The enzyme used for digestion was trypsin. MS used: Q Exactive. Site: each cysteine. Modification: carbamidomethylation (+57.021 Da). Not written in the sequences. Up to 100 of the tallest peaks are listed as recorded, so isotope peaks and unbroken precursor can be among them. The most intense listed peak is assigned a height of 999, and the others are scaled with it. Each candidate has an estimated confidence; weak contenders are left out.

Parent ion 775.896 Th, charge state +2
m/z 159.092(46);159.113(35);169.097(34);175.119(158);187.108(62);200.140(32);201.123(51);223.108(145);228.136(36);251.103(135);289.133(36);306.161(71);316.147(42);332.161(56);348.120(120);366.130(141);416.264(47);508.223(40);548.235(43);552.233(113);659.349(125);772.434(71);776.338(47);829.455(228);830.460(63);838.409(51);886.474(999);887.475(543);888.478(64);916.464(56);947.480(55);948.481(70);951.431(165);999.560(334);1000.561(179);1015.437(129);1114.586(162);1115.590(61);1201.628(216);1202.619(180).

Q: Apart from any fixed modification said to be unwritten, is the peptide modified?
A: No, nothing to report.

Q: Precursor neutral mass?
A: A neutral mass of 1549.777 Da follows from (m/z − 1.00728) × 2.

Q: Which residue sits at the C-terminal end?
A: Arginine, symbol R.

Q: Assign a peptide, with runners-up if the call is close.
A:
1. VSYSDIGGLNEQIR, very strong, 99%

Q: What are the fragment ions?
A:
| m/z | ion |
|---|---|
| 159.113 | a2 |
| 169.097 | b2-H2O |
| 175.119 | y1 |
| 187.108 | b2 |
| 200.140 | internal LN-CO |
| 223.108 | internal SY-CO |
| 228.136 | internal LN |
| 251.103 | internal SY |
| 332.161 | b3-H2O |
| 348.120 | internal YSD-H2O |
| 366.130 | internal YSD |
| 416.264 | y3 |
| 552.233 | b5 |
| 659.349 | y5 |
| 772.434 | y6 |
| 829.455 | y7 |
| 830.460 | y7 isotope |
| 886.474 | y8 |
| 887.475 | y8 isotope |
| 888.478 | y8 2nd isotope |
| 999.560 | y9 |
| 1000.561 | y9 isotope |
| 1114.586 | y10 |
| 1115.590 | y10 isotope |
| 1201.628 | y11 |

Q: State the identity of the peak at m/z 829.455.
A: Ion y7 is the peak at m/z 829.455: the last 7 residues (GLNEQIR), charge 1+.

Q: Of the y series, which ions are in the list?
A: y1, y3, y5, y6, y7, y8, y9, y10 and y11.

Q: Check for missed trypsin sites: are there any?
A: None present.

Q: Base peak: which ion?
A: For m/z 886.474, the assignment is y8: the last 8 residues (GGLNEQIR), charge 1+.